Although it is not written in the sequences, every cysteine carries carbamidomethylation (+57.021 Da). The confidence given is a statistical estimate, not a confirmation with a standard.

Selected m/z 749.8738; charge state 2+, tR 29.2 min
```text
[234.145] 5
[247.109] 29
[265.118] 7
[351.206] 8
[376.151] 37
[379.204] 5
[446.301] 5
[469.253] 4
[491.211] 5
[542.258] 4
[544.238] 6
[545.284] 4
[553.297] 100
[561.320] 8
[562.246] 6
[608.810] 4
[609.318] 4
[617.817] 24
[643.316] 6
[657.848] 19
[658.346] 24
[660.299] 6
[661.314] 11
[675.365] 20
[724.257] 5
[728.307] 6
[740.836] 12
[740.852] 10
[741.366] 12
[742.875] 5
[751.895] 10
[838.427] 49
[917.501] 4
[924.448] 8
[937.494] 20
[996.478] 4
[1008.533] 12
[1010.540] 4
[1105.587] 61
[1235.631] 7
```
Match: YTEPAVYNDIVSK
Confidence: confident
Modifications: none
Chemical formula: C68H103N15O23
Backbone bonds with an ion: 9 of 12
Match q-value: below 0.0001
Measured neutral mass: 1497.733 Da
Fragment assignments:
- 234.145: y2
- 446.301: y4
- 561.320: y5
- 675.365: y6
- 838.427: y7
- 937.494: y8
- 469.253: y8(2+)
- 1008.533: y9
- 1105.587: y10
- 553.297: y10(2+)
- 617.817: y11(2+)
- 265.118: b2
- 491.211: b4
- 562.246: b5
- 661.314: b6
- 658.346: y6-NH3
- 608.810: y11-H2O(2+)
- 247.109: b2-H2O
- 376.151: b3-H2O
- 544.238: b5-H2O
- 643.316: b6-H2O
- 741.366: parent-NH3(2+)
- 660.299: internal PAVYND

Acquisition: The biological source of the sample is Flavobacterium sp. F52. Protease used: trypsin. Instrument of acquisition: Orbitrap Fusion.